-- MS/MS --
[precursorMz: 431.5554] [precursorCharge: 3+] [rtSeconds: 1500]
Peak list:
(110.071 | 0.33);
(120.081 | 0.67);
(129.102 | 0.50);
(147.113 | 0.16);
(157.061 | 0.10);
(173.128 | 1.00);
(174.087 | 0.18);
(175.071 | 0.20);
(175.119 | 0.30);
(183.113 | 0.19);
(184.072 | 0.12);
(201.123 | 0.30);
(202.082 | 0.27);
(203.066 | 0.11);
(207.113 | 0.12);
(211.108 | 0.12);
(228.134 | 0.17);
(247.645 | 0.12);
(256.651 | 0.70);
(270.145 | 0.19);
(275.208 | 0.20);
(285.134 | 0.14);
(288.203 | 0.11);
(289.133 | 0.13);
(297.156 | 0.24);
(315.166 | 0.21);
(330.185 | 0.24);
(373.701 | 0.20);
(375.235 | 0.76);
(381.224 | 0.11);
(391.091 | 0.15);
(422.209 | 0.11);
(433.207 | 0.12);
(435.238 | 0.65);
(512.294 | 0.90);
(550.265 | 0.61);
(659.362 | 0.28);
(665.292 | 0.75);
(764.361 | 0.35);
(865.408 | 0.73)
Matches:
1. INSITVDN[+0.9840]C[+57.0215]KK (99%)
PTMs: deamidation on N8 and carbamidomethylation on C9 | Elemental formula: C53H93N15O20S | Matched intensity: 39% | Backbone bonds with an ion: 9 of 10 | Measured neutral mass: 1291.644 Da | Residues the ladder does not order: I1-N2
Fragment annotation: 129.102 is y1-H2O+, 147.113 is y1+, 211.108 is b2-NH3+, 228.134 is b2+, 275.208 is y2+, 297.156 is b3-H2O+, 315.166 is b3+, 391.091 is internal-DN[+0.9840]C[+57.0215], 433.207 is y7++, 435.238 is y3+, 550.265 is y4+, 665.292 is y5+, 764.361 is y6+, 865.408 is y7+

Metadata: The analysed material came from Homo sapiens. Recorded for this sample: clinical group: histologically normal; time: adult; material: ovary; extract: basic reversed-phase peptide fractionation; method: basic reversed-phase fractionation, LTQ Orbitrap Elite; fraction: 23. The proteins underwent trypsin digestion. The method of fragmentation was HCD.